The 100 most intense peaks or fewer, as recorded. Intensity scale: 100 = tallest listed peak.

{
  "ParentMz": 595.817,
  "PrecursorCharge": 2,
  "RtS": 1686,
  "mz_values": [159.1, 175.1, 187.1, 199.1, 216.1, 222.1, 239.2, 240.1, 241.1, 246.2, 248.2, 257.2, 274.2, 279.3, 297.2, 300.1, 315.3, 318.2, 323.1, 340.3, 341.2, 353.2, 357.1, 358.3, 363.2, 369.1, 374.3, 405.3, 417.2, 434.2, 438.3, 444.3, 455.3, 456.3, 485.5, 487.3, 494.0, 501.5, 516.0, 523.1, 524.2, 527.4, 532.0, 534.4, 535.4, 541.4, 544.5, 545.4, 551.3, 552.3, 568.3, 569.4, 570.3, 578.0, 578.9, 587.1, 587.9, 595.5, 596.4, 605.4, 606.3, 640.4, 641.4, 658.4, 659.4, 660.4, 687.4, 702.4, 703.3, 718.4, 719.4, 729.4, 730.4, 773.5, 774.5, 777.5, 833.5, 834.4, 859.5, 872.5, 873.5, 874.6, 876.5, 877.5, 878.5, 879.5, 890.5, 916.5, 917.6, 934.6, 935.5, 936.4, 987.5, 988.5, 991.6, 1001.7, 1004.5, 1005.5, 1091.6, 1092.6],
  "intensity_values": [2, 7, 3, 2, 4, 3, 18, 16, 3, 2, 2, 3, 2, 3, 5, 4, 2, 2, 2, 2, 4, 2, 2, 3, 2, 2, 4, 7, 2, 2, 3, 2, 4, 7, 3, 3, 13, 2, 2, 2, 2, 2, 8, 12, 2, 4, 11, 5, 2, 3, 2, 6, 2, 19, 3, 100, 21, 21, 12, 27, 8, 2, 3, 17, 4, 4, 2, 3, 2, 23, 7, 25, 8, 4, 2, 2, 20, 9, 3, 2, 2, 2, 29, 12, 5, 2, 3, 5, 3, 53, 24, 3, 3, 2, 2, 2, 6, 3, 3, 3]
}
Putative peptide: VSQFANGLQAR, probability 0.99
Calculated mass: 1189.6204 Da
Matched intensity: 36%
Bonds covered: 10 of 10
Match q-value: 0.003
Observed mass: 1189.619 Da
Assigned peaks:
587.1: parent-H2O 2+
876.5: y8
729.4: y7
658.4: y6
877.5: y8 M+1
544.5: y5
730.4: y7 M+1
175.1: y1
1004.5: y9
545.4: y5 M+1
297.2: b3-H2O
374.3: y3
659.4: y6 M+1
487.3: y4
987.5: y9-NH3
1005.5: y9 M+1
187.1: b2
1091.6: y10
859.5: y8-NH3
641.4: y6-NH3
246.2: y2
444.3: b4-H2O
687.4: b7-NH3
315.3: b3
988.5: y9-NH3 M+1

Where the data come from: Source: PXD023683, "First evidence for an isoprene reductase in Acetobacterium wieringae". Sample details: organism: enrichment culture (Acetobacterium wieringae and Comamonas sp.); material: cells; medium: H2/bicarbonate minimal medium; treatment: no isoprene; time: 10 days. The proteins were cleaved with trypsin. Data were collected with HCD fragmentation on Orbitrap Fusion Lumos. Fragments were measured at unit resolution, so match them within 0.5 m/z.